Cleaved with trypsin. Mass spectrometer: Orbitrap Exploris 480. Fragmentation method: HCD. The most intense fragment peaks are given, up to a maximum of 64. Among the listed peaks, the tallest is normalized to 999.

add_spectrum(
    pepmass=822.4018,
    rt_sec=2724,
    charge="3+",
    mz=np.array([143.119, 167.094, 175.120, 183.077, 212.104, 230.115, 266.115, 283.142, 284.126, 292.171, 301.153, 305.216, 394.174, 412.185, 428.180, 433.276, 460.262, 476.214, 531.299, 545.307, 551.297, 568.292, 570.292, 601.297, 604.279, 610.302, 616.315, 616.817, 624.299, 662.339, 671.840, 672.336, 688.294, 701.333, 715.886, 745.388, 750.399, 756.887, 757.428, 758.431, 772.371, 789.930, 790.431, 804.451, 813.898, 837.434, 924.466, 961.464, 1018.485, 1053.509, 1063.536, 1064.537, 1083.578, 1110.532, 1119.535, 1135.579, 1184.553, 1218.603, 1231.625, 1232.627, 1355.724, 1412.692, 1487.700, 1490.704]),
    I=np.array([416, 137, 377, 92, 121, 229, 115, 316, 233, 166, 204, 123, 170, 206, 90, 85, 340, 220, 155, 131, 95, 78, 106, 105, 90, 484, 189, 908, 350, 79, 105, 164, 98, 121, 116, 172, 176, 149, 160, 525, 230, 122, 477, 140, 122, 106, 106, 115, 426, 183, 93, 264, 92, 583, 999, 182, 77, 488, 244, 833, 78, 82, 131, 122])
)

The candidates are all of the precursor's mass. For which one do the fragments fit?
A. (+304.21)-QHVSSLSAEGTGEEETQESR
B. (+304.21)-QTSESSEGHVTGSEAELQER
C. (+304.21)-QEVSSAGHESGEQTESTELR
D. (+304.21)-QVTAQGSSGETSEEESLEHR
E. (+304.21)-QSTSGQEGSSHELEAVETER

(B)

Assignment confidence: 99%
Fragment matches: y10 at 1119.535, b8 at 1110.532, y11 at 1218.603, y9 at 1018.485, y1 at 175.120, b9++ at 624.299, b7 at 1053.509, b4 at 750.399, y6 at 745.388, b12-NH3 at 1487.700, y4 at 545.307, tag ion at 305.216, y8 at 961.464, b5 at 837.434, b6 at 924.466, y11-NH3++ at 601.297, b1 at 433.276, y13 at 1412.692